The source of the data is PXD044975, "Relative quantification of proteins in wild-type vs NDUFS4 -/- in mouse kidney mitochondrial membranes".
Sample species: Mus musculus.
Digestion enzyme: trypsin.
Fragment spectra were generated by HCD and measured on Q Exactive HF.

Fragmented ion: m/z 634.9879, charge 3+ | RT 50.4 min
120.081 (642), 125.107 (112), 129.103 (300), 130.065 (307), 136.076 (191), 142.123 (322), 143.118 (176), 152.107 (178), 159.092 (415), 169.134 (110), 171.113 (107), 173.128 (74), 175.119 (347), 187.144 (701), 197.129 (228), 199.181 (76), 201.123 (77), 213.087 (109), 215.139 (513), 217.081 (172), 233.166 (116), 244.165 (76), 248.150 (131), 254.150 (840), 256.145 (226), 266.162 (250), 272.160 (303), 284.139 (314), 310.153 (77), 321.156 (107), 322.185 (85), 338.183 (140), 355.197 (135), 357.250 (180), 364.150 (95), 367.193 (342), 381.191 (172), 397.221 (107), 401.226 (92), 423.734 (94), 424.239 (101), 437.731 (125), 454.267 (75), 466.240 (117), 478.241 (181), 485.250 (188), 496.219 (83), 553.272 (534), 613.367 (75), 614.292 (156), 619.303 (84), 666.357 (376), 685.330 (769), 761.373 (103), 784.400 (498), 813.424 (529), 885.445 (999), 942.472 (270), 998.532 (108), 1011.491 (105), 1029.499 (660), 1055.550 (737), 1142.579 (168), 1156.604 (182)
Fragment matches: 1029.499: y8+ | 120.081: imm(F) | 553.272: y4+ | 813.424: y6+ | 159.092: imm(W) | 666.357: y5+ | 175.119: y1+ | 942.472: y7+ | 266.162: b2+ | 136.076: imm(Y) | 478.241: b4+ | 381.191: b6++ | 1142.579: y9+ | 338.183: y2+ | 248.150: b2-H2O+ | 437.731: b7++ | 466.240: y3+ | 397.221: int. PWL | 321.156: y2-NH3+ | 1011.491: y8-H2O+ | 761.373: b6+ | 364.150: int. SEF | 619.303: b10++ | 496.219: int. PDPW
Leading candidate: HKPDPWLSEFLSQYR
Est. probability: 0.99
Alternative assignments: none
Molecular formula: C89H127N23O24
Precursor mass error: -0.3 ppm
Protein: Peroxisomal bifunctional enzyme (Ehhadh, Q9DBM2)
Location: 585-599
Species: Mus musculus
Termini: one end was not made by the enzyme